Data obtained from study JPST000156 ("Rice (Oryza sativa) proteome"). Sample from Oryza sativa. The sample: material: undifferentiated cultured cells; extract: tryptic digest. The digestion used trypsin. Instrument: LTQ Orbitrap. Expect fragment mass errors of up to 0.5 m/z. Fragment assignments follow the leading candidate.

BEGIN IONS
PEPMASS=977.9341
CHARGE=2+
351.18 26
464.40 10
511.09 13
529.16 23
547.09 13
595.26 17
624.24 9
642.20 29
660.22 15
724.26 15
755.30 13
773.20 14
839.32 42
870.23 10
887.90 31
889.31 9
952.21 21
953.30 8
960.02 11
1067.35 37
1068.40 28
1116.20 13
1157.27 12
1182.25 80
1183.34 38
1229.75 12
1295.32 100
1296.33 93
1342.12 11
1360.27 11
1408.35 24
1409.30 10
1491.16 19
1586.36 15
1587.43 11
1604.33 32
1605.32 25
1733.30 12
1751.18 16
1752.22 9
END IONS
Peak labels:
351.18 → y_3 +FGK
595.26 → y_5 +MI
724.26 → y_6 +E
839.32 → y_7 +D
952.21 → y_8 +L
1067.35 → y_9 +D
1182.25 → y_10 +D
1295.32 → y_11 +L
1408.35 → y_12 +I
547.09 → b_6
660.22 → b_7 +I
773.20 → b_8 +L
887.90 → b_9 +D
1116.20 → b_11 +DL
1360.27 → b_13 +DE
1491.16 → b_14 +M
1604.33 → b_15 +I
870.23 → b_9-H2O
1342.12 → b_13-H2O
1586.36 → b_15-H2O
1733.30 → b_16-H2O
953.30 → y_8 isotope
1068.40 → y_9 isotope
1183.34 → y_10 isotope
1296.33 → y_11 isotope
1409.30 → y_12 isotope
1587.43 → b_15-H2O isotope
1605.32 → b_15 isotope
Possible sequences:
- SGGDDDILDDLDEMIFGK (confidence 99%)
Mods: none | Precursor error: +1.2 ppm | Share of listed intensity explained: 82% | Backbone bonds with an ion: 10 of 17 | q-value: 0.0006 | Species: Oryza sativa | Neutral mass: 1953.854 Da